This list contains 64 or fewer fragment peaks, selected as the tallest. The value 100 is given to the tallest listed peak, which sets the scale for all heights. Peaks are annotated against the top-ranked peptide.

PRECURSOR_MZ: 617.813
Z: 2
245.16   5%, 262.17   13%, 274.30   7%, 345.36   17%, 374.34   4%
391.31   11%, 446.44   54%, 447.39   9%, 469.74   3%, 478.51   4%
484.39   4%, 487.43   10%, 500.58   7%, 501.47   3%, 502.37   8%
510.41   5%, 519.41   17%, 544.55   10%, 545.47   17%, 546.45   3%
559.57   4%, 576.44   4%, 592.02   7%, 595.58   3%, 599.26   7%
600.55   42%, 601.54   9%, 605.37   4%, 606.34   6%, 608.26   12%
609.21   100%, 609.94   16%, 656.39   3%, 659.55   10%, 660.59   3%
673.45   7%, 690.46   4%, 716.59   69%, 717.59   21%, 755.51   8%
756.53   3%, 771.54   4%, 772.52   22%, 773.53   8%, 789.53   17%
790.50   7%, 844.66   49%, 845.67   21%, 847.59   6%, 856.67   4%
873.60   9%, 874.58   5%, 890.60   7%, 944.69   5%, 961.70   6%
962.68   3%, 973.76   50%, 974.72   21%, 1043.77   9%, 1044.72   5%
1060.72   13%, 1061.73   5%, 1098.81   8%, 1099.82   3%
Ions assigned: 274.30 is y2; 345.36 is y3; 446.44 is y4; 545.47 is y5; 659.55 is y6; 716.59 is y7; 844.66 is y8; 973.76 is y9; 487.43 is y9^2+; 544.55 is y10^2+; 262.17 is b2; 391.31 is b3; 519.41 is b4; 576.44 is b5; 690.46 is b6; 789.53 is b7; 890.60 is b8; 961.70 is b9; 1060.72 is b10; 245.16 is b2-NH3; 374.34 is b3-NH3; 502.37 is b4-NH3; 673.45 is b6-NH3; 771.54 is b7-H2O; 772.52 is b7-NH3; 873.60 is b8-NH3; 609.21 is parent-H2O^2+; 447.39 is y4 M+1; 546.45 is y5 M+1; 660.59 is y6 M+1; 717.59 is y7 M+1; 773.53 is b7-NH3 M+1; 790.50 is b7 M+1; 845.67 is y8 M+1; 874.58 is b8-NH3 M+1; 962.68 is b9 M+1; 974.72 is y9 M+1; 1061.73 is b10 M+1
Rank 1: FNEQGNVTAVR (0.99)
Mods: none; Molecular formula: C52H83N17O18; Theoretical neutral mass: 1233.6102 Da; Bond coverage: 10 of 10; Measured neutral mass: 1233.611 Da; Stretches of unproven order: none

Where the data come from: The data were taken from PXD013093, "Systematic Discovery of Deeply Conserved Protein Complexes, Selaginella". Origin (species): Selaginella moellendorffii. The sample: run type: fraction series; material: green tissue; extract: native protein extract, size exclusion chromatography; fraction: SEC fraction 20. Proteins were digested with trypsin. Measurements were performed with Orbitrap Fusion Lumos as the instrument. MS2 resolution: low (0.5 m/z tolerance).